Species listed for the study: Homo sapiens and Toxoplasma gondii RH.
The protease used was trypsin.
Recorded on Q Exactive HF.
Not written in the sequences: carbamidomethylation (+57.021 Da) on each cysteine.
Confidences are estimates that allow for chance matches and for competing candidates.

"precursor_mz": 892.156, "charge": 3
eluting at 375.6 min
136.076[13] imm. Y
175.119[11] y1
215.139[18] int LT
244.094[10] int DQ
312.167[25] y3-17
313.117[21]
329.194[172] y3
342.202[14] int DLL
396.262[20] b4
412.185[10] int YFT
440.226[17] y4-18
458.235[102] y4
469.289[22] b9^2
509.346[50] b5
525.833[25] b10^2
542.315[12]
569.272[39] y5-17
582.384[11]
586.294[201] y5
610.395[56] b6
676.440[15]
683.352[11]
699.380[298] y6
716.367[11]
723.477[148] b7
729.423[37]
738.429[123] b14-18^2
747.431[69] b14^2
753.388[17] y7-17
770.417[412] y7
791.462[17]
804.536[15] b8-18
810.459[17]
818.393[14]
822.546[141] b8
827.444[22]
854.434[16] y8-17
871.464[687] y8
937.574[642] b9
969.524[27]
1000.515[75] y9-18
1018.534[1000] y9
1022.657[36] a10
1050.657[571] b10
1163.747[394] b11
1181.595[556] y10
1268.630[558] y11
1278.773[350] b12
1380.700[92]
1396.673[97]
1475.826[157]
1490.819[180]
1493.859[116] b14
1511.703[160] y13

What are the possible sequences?
KGPILTIVDLLDQSYFTALQEPGR [confident, 99%]

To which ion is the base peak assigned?
That peak, m/z 1018.534, is y9: the last 9 residues (FTALQEPGR), charge 1+.